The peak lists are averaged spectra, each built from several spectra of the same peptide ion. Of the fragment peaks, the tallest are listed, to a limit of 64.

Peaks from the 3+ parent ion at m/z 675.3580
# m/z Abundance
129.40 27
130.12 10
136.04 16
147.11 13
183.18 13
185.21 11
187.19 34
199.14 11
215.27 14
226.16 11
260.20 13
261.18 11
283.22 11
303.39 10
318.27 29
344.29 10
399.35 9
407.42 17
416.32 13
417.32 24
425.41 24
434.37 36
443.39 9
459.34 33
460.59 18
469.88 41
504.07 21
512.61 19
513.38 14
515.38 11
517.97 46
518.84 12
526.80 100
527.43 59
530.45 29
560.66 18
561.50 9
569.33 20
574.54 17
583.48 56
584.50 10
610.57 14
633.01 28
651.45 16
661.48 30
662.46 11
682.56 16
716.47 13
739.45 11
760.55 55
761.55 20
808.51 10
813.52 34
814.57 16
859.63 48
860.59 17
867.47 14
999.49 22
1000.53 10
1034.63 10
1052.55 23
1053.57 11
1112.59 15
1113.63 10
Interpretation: ELRDHTDANIVVMLVGNK
Match confidence: almost certain
Molecular formula: C86H146N26O28S
Calculated mass: 2023.0521 Da
Share of listed intensity explained: 54%
Cleavages seen: 12 of 17
Stretches of unproven order: E1-R3, D4-H5, T6-D7, G16-N17
Labelled peaks: 147.11 (y(1)), 215.27 (a(2)), 318.27 (y(3)), 399.35 (b(3)), 417.32 (y(4)), 434.37 (b(7)^2+), 469.88 (b(8)^2+), 517.97 (b(9)-H2O^2+), 526.80 (b(9)^2+), 530.45 (y(5)), 574.54 (b(10)-H2O^2+), 583.48 (b(10)^2+), 633.01 (b(11)^2+), 651.45 (b(5)), 661.48 (y(6)), 662.46 (y(6) 13C), 682.56 (b(12)^2+), 760.55 (y(7)), 761.55 (y(7) 13C), 813.52 (y(15)^2+), 859.63 (y(8)), 860.59 (y(8) 13C), 867.47 (b(7)), 1052.55 (b(9)), 1053.57 (b(9) 13C)

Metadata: The sample under study is from Zea mays. Ions fragmented via HCD. Fragment m/z values are accurate only to about 0.5.